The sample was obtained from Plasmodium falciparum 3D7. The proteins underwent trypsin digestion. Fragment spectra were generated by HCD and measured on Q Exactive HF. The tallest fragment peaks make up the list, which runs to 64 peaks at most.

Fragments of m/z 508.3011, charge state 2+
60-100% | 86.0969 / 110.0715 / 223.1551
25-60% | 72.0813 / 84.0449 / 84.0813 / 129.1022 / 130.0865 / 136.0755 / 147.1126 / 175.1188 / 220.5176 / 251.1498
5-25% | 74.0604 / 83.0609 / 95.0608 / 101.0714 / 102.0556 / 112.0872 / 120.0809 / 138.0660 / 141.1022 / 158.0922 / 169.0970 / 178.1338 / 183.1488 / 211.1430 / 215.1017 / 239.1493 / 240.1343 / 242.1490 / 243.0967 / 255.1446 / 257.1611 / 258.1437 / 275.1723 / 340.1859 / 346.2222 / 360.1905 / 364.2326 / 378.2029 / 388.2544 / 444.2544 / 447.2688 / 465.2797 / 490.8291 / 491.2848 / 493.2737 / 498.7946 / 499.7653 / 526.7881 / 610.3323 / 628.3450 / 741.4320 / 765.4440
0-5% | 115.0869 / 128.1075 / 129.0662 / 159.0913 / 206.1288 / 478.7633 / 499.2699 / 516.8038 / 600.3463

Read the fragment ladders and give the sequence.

The precursor sits at m/z 508.3011 with charge 2+, so the neutral mass is 1014.588 Da.

Starting from water plus a proton (19.018), the y series reads from the C-terminus:
y1 147.1126: +128.0948 = K
y2 275.1723: +128.0597 = Q
y3 388.2544: +113.0821 = L/I
y(n) 765.4440: +377.1896 = an unread stretch
From the last y ion to the intact peptide (MH+): 250.15 = a gap, perhaps H + L/I

b series, read from the N-terminus, starting from a proton (1.007):
b2 251.1498: +250.1425 = a gap, perhaps H + L/I
b3 364.2326: +113.0828 = L/I
b4 465.2797: +101.0471 = T
b5 628.3450: +163.0653 = Y
b6 741.4320: +113.0870 = L/I
What is left from the last b ion to MH+ less water: 256.15 = a gap, perhaps K + Q

From these steps alone: [250.1425]LTYLQK. L = Leu or Ile.

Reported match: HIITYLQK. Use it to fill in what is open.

HI accounts for the 250.1425 gap (calc. 250.143).
Its calculated mass is 1014.586 Da, and the precursor gives 1014.588.

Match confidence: firm
Peaks accounted for:
y1 +K 147.1126
y2 +Q 275.1723
y3 +L 388.2544
y6 +ITY 765.4440
b2 +HI 251.1498
b3 +I 364.2326
b4 +T 465.2797
b5 +Y 628.3450
b6 +L 741.4320
y1-H2O 129.1022
y1-NH3 130.0865
y2-H2O 257.1611
y2-NH3 258.1437
b3-H2O 346.2222
b4-H2O 447.2688
b5-H2O 610.3323
a2 223.1551
a5 600.3463
int. LQ 242.1490
int. ITY-H2O 360.1905
int. ITY 378.2029
int. IITY 491.2848
immonium T 74.0604
immonium Q-NH3 84.0449
immonium K-NH3 84.0813
immonium L/I 86.0969
immonium Q 101.0714
immonium H 110.0715
immonium Y 136.0755